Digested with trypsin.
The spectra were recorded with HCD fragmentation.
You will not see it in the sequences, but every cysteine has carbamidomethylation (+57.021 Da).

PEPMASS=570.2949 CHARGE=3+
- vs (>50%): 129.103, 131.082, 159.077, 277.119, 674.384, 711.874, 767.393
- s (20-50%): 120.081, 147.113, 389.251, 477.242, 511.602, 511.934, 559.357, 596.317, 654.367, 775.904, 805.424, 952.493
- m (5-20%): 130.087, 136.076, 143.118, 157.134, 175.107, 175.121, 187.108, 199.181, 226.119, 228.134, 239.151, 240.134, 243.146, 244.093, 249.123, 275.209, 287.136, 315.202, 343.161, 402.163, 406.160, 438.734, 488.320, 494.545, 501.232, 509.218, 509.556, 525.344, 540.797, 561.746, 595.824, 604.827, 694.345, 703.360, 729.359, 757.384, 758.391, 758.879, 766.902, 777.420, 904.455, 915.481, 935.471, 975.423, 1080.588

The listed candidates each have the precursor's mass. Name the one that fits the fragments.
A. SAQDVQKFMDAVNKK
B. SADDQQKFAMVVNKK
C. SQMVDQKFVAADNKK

The answer is A. For the b and y ions, the match counts are 20 for A, 7 for B and 3 for C.

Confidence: firm
Assigned peaks:
120.081  Imm-F
129.103  y1-H2O
130.087  y1-NH3
131.082  a2
147.113  y1
159.077  b2
228.134  internal-VQ
243.146  internal-NK
244.093  internal-QD
275.209  y2
287.136  b3
343.161  internal-QDV
389.251  y3
402.163  b4
488.320  y4
501.232  b5
540.797  y9²⁺
559.357  y5
595.824  y10-H2O²⁺
596.317  y10-NH3²⁺
604.827  y10²⁺
654.367  y11²⁺
674.384  y6
703.360  y12-NH3²⁺
711.874  y12²⁺
757.384  b7
766.902  y13-H2O²⁺
767.393  y13-NH3²⁺
775.904  y13²⁺
805.424  y7
904.455  b8
935.471  y8-NH3
952.493  y8
1080.588  y9